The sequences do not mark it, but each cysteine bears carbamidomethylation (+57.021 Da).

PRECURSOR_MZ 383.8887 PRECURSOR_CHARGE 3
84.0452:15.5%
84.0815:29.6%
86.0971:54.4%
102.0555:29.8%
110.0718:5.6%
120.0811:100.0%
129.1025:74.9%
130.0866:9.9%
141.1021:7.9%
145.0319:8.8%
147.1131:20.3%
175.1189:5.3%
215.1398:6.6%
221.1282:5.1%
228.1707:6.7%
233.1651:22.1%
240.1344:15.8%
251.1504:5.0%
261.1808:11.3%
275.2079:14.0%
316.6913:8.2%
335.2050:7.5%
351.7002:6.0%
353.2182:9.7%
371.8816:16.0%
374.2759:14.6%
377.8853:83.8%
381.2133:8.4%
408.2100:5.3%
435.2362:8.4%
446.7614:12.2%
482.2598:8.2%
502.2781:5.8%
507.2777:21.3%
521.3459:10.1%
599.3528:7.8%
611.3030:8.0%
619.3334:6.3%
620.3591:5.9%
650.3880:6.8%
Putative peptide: EKLEEFVKK (prob. 0.99)
Precursor mass error: +0.1 ppm | Share of listed intensity explained: 77% | Bonds covered: 6 of 8 | Precursor neutral mass: 1148.644 Da | Residues whose order the peaks leave open: E1-K2, L3-E4
Explained peaks: 84.0452 -> immonium E-H2O; 84.0815 -> immonium K-NH3; 86.0971 -> immonium L/I; 102.0555 -> a(1)+; 120.0811 -> immonium F; 129.1025 -> y(1)-H2O+; 130.0866 -> y(1)-NH3+; 147.1131 -> y(1)+; 228.1707 -> int(VK); 240.1344 -> b(2)-H2O+; 275.2079 -> y(2)+; 316.6913 -> y(5)-H2O++; 353.2182 -> b(3)-H2O+; 374.2759 -> y(3)+; 377.8853 -> parent-H2O+++; 381.2133 -> y(6)-H2O++; 446.7614 -> y(7)++; 482.2598 -> b(4)-H2O+; 502.2781 -> b(8)++; 521.3459 -> y(4)+; 611.3030 -> b(5)-H2O+; 650.3880 -> y(5)+

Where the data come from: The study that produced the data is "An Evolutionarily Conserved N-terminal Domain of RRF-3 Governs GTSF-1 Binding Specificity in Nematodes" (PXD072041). The study's record names Caenorhabditis briggsae and Pristionchus pacificus. Digestion of the proteins employed trypsin. Acquisition details: instrument Q Exactive Plus, fragmentation HCD.